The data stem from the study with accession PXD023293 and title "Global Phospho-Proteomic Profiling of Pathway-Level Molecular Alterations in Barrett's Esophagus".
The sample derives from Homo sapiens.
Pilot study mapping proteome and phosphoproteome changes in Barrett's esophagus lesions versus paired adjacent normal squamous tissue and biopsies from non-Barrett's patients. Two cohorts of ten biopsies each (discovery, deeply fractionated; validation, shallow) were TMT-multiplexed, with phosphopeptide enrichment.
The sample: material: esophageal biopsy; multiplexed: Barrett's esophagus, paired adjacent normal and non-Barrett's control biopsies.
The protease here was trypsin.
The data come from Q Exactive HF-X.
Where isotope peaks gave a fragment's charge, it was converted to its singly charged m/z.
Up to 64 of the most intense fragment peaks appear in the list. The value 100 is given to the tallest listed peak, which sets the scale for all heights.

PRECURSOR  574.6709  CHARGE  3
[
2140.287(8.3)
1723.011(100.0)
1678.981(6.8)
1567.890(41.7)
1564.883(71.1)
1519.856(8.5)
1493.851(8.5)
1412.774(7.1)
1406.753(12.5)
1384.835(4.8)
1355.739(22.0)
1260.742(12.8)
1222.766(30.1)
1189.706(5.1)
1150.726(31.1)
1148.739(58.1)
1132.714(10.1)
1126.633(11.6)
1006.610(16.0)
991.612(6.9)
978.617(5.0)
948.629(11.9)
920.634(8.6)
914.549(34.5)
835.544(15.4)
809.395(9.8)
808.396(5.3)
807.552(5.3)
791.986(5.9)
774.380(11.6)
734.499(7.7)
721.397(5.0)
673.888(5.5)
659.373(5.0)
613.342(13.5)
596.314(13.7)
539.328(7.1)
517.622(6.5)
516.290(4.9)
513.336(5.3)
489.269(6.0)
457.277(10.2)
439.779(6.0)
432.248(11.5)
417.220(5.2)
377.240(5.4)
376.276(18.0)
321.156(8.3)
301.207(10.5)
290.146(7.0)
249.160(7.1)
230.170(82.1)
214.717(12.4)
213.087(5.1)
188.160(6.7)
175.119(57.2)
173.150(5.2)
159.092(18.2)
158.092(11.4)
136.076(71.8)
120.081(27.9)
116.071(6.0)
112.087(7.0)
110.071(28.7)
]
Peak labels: y1 (175.119), y6 (774.380), b1 (377.240), b2 (734.499), b3 (835.544), b4 (948.629), b6 (1150.726), b8 (1384.835), y1-NH3 (158.092), y2-NH3 (321.156), b6-H2O (1132.714), a3 (807.552), a4 (920.634), R-NH3 immonium (112.087), F immonium (120.081), Y immonium (136.076), whole tag (230.170)
Matches:
1. (+229.16)-FK(+229.16)TITTAYYR - very high
Error: -0.5 ppm
Intensity explained: 34%
Cleavages seen: 7 of 9
Protein: Ras-related protein Rab-13 (RAB13, P51153)
Observed mass: 1720.991 Da